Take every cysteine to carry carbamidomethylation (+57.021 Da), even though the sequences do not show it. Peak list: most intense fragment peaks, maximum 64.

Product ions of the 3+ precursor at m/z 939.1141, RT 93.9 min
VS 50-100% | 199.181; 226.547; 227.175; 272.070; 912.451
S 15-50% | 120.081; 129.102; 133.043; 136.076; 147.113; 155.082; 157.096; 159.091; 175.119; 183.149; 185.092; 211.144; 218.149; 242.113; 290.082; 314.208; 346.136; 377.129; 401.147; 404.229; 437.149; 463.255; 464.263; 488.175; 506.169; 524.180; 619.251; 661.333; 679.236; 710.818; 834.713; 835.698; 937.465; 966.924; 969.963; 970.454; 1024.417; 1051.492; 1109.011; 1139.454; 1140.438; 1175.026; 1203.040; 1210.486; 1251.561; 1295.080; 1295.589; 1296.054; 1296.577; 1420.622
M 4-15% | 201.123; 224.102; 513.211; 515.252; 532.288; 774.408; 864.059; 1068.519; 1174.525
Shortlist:
1. LLSPGMDYDPMRAQTAMYIEQWAK | 99%
Mods: none
Formula: C125H191N31O37S3
Theoretical neutral mass: 2814.3179 Da
Error: +0.9 ppm
Intensity explained: 48%
Bond coverage: 15 of 23
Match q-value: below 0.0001
Protein: ABC-type dipeptide transport system, periplasmic component (Ferpe_1462, H9UDD8)
Precursor neutral mass: 2814.320 Da
Specificity: one end was not made by the enzyme
Residues whose order the peaks leave open: P10-A16, M17-Y18
Peak identities:
129.102,y1-H2O
136.076,Imm-Y
147.113,y1
159.091,Imm-W
199.181,a2
201.123,y2-NH3
218.149,y2
224.102,SPG-H2O internal
227.175,b2
242.113,SPG internal
314.208,b3
401.147,PGMD internal
404.229,y3
532.288,y4
661.333,y5
679.236,PGMDYD internal
774.408,y6
834.713,y21+++
912.451,y15++
969.963,y16++
1051.492,y17++
1068.519,y8
1109.011,y18++
1174.525,y19++
1175.026,y19++ isotope
1203.040,y20++
1251.561,y21++
1295.080,y22++
1295.589,y22++ isotope

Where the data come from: Taxon: Fervidobacterium pennivorans DSM 9078. Conditions of this sample: strain: DSM 9078; genome: CP003260. Protease used: trypsin. Source instrument: Orbitrap Exploris 480.